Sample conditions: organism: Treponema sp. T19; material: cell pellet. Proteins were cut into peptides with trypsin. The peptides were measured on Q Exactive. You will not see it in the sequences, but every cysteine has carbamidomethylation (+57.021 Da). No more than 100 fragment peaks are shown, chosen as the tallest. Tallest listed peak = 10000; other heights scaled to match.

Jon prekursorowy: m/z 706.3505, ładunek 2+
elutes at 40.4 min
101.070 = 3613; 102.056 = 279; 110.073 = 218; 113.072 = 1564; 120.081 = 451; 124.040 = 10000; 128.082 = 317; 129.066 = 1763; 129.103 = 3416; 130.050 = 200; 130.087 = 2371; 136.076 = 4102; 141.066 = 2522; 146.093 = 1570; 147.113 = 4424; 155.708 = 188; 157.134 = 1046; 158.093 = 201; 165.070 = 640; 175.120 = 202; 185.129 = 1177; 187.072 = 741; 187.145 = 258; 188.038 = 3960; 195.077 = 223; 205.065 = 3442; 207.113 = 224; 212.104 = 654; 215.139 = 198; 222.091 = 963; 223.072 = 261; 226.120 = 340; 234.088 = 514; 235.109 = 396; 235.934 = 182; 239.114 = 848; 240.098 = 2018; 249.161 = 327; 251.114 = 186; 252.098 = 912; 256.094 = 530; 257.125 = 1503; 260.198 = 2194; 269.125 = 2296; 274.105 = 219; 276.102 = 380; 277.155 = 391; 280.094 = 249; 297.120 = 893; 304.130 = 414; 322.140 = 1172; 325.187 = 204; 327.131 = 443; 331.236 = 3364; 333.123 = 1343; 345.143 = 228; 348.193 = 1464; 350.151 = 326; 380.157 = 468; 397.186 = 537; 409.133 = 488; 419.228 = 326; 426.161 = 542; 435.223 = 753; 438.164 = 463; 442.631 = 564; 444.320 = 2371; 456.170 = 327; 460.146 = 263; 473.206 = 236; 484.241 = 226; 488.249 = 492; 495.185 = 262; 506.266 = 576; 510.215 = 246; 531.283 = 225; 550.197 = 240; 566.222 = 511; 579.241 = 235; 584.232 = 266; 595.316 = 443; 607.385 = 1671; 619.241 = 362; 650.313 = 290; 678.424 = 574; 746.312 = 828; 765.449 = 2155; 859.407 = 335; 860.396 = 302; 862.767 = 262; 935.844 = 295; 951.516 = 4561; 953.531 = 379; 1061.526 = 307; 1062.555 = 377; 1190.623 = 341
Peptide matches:
1) GM(ox)QQGESAYLALK [99%]
PTMs: oxidation on M2 | Monoisotopic mass: 1410.6813 Da | Backbone bonds with an ion: 10 of 12 | Protein: Metalloprotease TldD/E C-terminal domain-containing protein (HMPREF9195_00436, A0AA87NSM9) | Precursor neutral mass: 1410.686 Da | Order taken from the database: G1-M2, G5-E6
Labelled peaks: Q immonium 101.070, E immonium 102.056, y1-H2O+ 129.103, y1-NH3+ 130.087, Y immonium 136.076, b2-CH4SO+ 141.066, y1+ 147.113, b2+ 205.065, internal GES-H2O 256.094, y2+ 260.198, b3-CH4SO+ 269.125, internal GES 274.105, internal SAY-H2O 304.130, internal SAY 322.140, y3+ 331.236, b3+ 333.123, internal GESA 345.143, internal AYL 348.193, b4-CH4SO+ 397.186, internal AYLA 419.228, internal SAYL 435.223, y4+ 444.320, y10-H2O++ 531.283, y11-H2O++ 595.316, y5+ 607.385, y6+ 678.424, y7+ 765.449, y9+ 951.516, y10-NH3+ 1062.555, y11-NH3+ 1190.623